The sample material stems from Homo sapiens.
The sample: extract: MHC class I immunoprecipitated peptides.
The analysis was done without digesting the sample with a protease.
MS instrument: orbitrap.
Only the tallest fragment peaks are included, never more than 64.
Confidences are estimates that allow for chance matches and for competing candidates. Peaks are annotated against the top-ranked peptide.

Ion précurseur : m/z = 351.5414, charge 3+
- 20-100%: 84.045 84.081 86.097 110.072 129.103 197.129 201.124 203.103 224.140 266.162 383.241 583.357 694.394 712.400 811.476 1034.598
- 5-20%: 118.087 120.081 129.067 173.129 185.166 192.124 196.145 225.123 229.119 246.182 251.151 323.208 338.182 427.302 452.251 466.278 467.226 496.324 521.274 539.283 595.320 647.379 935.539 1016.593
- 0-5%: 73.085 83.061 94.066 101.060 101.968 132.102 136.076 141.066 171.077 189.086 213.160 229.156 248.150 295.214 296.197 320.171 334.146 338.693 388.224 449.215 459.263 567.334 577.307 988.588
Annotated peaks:
m/z 118.087: y_1 +V
m/z 246.182: y_2 +K
m/z 383.241: y_3 +H
m/z 192.124: y_3^2
m/z 496.324: y_4 +L
m/z 583.357: y_5 +S
m/z 712.400: y_6 +E
m/z 811.476: y_7 +V
m/z 935.539: b_8
m/z 229.156: y_2-17
m/z 694.394: y_6-18
m/z 224.140: b_2-18
m/z 225.123: b_2-17
m/z 323.208: b_3-18
m/z 452.251: b_4-18
m/z 539.283: b_5-18
m/z 459.263: b_8-18^2
m/z 173.129: SL-28 internal
m/z 185.166: LV-28 internal
m/z 201.124: SL internal
m/z 213.160: LV internal
m/z 229.119: VE internal
m/z 251.151: LH internal
m/z 266.162: HK internal
m/z 320.171: SLH-18 internal
m/z 338.182: SLH internal
m/z 466.278: SLHK internal
m/z 467.226: ESLH internal
m/z 84.045: imm. E-18
m/z 84.081: imm. K-17
m/z 86.097: imm. L/I
m/z 110.072: imm. H
Plausible peptides:
#1 QLVESLHKV - 99%
Modifications: none
Chemical formula: C47H81N13O14
Error: -0.2 ppm
Matched intensity: 68%
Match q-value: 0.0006
Organism: Homo sapiens
Residues the ladder does not order: Q1-L2